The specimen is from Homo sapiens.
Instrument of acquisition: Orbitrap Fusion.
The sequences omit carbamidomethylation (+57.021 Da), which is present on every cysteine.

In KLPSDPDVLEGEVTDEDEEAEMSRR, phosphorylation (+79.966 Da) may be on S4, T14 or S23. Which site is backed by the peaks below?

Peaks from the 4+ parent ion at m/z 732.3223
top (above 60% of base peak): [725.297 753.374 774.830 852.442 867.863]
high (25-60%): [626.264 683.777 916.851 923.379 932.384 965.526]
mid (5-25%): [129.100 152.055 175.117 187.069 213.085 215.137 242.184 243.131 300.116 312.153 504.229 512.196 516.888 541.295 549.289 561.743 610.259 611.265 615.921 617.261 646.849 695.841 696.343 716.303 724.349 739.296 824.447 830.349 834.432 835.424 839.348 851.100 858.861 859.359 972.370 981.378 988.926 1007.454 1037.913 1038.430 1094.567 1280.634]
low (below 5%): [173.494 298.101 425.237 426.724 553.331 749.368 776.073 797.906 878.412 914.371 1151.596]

Fits T14, not S23: y8(2+) at 504.229, y10(2+) at 626.264 and y11(2+) at 683.777. Localization to T14 is in line with b7 at 753.374, b8 at 852.442 and y15(2+) at 916.851; localization to S4 is not. The site is T14, that is, KLPSDPDVLEGEVT[Phospho]DEDEEAEMSRR.

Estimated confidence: firm, 99%
Peak identities: 175.117 -> y1, 187.069 -> EG internal, 213.085 -> DP internal, 215.137 -> LE-CO internal, 242.184 -> b2, 243.131 -> LE internal, 300.116 -> PSD internal, 312.153 -> PDV internal, 425.237 -> PDVL internal, 426.724 -> b8(2+), 504.229 -> y8(2+), 512.196 -> PSDPD internal, 541.295 -> b5, 549.289 -> y4, 561.743 -> y9(2+), 611.265 -> PSDPDV internal, 617.261 -> y10-H2O(2+), 626.264 -> y10(2+), 683.777 -> y11(2+), 725.297 -> y18(3+), 749.368 -> y6, 753.374 -> b7, 774.830 -> y13-H3PO4(2+), 824.447 -> a8, 834.432 -> b8-H2O, 839.348 -> y14-H3PO4(2+), 852.442 -> b8, 867.863 -> y15-H3PO4(2+), 878.412 -> y7, 916.851 -> y15(2+), 932.384 -> y16-H3PO4(2+), 965.526 -> b9, 972.370 -> y16-H2O(2+), 981.378 -> y16(2+), 988.926 -> y17-H3PO4(2+), 1007.454 -> y8, 1037.913 -> y17(2+), 1038.430 -> y17(2+)+i, 1094.567 -> b10, 1151.596 -> b11, 1280.634 -> b12